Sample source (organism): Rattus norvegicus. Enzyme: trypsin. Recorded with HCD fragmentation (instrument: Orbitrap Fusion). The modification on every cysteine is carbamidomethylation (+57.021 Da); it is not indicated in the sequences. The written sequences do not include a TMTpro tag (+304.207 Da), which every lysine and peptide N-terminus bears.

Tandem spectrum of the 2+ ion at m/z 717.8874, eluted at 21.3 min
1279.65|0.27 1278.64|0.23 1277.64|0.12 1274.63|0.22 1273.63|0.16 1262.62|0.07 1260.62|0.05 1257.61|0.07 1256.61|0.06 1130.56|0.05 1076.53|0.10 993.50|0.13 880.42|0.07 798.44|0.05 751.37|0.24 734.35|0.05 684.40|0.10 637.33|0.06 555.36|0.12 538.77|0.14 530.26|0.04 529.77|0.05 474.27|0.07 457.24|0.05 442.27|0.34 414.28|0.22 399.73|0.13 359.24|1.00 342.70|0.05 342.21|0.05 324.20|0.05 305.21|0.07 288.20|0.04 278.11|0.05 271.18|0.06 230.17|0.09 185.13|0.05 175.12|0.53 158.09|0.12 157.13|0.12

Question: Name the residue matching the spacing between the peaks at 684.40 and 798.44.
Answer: Observed difference: 114.04. Matching residue: asparagine (N). Residue mass: 114.04.

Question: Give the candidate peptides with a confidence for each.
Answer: {"HLENYDAIR": "high"}

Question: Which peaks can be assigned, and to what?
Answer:
  359.24 y3
  175.12 y1
  442.27 b1
  751.37 y6
  414.28 a1
  538.77 b6++
  993.50 y8
  399.73 b4++
  555.36 b2
  157.13 int(AI-CO)
  158.09 y1-NH3
  684.40 b3
  1076.53 b6
  305.21 cleaved tag
  880.42 y7
  474.27 y4
  637.33 y5
  271.18 y2-NH3
  798.44 b4
  278.11 int(NY)
  342.21 y3-NH3
  734.35 y6-NH3
  457.24 y4-NH3
  185.13 int(AI)
  529.77 b6-H2O++
  530.26 b6-NH3++
  288.20 y2

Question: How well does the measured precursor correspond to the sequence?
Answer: Referenced to the computed m/z of 717.8867, the error is +1.0 ppm.

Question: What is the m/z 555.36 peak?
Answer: The peak at m/z 555.36 is b2: the first 2 residues (HL), charge 1+.

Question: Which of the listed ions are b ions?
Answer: b1, b2, b3, b4 and b6.